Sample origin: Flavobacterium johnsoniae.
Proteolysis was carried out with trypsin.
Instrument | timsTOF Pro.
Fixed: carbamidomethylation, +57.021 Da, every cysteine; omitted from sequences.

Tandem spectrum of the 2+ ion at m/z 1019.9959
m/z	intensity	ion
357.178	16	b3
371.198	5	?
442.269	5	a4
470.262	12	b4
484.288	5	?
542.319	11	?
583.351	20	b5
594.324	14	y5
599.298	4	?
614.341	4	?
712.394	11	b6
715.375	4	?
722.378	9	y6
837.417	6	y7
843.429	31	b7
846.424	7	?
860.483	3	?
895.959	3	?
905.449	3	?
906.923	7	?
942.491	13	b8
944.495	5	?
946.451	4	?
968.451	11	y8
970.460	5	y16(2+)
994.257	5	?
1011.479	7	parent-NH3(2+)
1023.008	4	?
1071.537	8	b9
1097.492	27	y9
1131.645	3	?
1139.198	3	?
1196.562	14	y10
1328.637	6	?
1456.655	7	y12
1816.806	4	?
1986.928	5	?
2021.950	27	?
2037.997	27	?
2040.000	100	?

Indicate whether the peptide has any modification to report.
The answer is no.

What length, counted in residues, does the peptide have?
Number of residues: 17.

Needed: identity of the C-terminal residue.
Lysine [K].

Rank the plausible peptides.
{"VQELLEMVEMDQFSNVK": 0.99}

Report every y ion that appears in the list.
y5, y6, y7, y8, y9, y10, y12 and y16.

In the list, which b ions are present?
b3, b4, b5, b6, b7, b8 and b9.

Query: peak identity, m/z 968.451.
m/z 968.451 is assigned as y8, that is, the last 8 residues (MDQFSNVK), charge 1+.